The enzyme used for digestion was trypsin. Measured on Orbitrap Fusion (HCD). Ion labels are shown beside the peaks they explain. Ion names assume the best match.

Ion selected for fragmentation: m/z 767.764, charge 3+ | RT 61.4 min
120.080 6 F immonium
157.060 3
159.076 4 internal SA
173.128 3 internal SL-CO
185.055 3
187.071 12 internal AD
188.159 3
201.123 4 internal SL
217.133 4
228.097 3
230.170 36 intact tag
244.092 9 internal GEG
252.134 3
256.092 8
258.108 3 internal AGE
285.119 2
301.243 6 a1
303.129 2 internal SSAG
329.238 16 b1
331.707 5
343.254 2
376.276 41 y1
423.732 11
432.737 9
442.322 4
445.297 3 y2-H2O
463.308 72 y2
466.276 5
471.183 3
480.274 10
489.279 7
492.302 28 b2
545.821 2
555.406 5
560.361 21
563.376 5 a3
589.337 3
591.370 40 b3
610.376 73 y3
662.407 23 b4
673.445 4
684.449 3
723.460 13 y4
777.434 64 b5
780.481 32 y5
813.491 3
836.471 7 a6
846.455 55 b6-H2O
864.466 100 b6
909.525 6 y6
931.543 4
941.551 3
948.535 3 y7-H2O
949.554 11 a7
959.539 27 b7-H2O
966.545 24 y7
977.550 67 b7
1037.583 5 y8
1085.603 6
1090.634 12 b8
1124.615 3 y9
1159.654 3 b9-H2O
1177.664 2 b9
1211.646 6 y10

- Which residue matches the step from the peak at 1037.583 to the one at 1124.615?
  The step is 87.032; serine (S) has residue mass 87.032 and matches it.

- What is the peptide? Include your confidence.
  {"[+229.1629]-VYVADSLISSAGEGLFSK[+229.1629]": "very high"}
Probable co-eluting peptide: [+229.1629]-LVIEEQSGPFIWIPSK[+229.1629], charge 3, m/z 767.78; its peaks: b2 442.322, b3 555.406, y3 560.361, y4 673.445, b4 684.449, b5 813.491, b6 941.551, b8 1085.603